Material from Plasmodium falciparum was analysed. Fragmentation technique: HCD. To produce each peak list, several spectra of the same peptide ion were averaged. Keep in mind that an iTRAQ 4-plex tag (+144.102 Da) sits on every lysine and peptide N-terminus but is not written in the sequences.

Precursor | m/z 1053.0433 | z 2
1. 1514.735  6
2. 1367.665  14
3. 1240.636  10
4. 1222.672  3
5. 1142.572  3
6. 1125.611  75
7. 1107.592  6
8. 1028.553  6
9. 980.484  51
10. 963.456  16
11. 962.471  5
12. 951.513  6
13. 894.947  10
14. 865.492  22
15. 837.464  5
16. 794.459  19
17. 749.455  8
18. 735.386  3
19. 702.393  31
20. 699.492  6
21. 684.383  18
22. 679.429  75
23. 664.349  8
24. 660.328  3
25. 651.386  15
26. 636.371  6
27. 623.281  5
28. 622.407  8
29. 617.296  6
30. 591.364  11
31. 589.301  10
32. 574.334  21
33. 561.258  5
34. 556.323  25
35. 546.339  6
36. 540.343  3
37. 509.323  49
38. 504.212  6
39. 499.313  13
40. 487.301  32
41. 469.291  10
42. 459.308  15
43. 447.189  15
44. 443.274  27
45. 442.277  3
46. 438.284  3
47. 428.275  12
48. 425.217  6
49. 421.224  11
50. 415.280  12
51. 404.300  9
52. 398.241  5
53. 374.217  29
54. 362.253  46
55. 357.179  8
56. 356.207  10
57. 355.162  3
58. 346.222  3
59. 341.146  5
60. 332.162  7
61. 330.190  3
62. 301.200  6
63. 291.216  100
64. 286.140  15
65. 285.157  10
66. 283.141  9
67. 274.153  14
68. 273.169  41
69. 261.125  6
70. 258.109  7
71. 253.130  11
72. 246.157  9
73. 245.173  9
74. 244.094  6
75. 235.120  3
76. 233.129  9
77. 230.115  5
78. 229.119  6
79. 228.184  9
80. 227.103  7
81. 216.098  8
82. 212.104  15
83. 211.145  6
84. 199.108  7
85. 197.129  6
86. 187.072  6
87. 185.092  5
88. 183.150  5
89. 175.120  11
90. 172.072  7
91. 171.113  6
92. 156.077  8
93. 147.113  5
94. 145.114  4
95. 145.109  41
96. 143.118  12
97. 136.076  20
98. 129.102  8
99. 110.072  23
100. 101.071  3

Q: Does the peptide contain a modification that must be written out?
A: No, none to report.

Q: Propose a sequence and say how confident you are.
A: QTLSQYDPYADGLFAK
Reliability: almost certain, 99%

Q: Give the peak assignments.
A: {"y1": 291.216, "y5": 679.429, "y9": 1125.611, "b7": 980.484, "y3": 509.323, "y2": 362.253, "b1": 273.169, "cleaved tag": 145.109, "b3": 487.301, "b5": 702.393, "b2": 374.217, "b4-H2O": 556.323, "y7": 865.492, "b4": 574.334, "imm(Y)": 136.076, "y6": 794.459, "b5-H2O": 684.383, "b7-NH3": 963.456, "int(DGL)": 286.140, "a3": 459.308, "int(DPYA)": 447.189, "int(GL-CO)": 143.118, "b2-H2O": 356.207, "b3-H2O": 469.291, "a1": 245.173, "int(PY-CO)": 233.129, "int(ADGL)": 357.179, "int(SQ)": 216.098, "y4": 622.407, "int(PYA)": 332.162, "y9-H2O": 1107.592, "int(GL)": 171.113, "int(ADG)": 244.094, "int(PY)": 261.125, "a4": 546.339, "y12-NH3": 1514.735, "int(AD)": 187.072, "int(QYDP)": 504.212, "y8": 1028.553, "int(PYADGL)": 617.296, "b7-H2O": 962.471, "a2": 346.222, "imm(Q)": 101.071}

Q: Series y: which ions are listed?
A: y1, y2, y3, y4, y5, y6, y7, y8 and y9.

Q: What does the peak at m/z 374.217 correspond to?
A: The m/z 374.217 peak is b2, meaning the first 2 residues (QT), charge 1+.

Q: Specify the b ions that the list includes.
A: b1, b2, b3, b4, b5 and b7.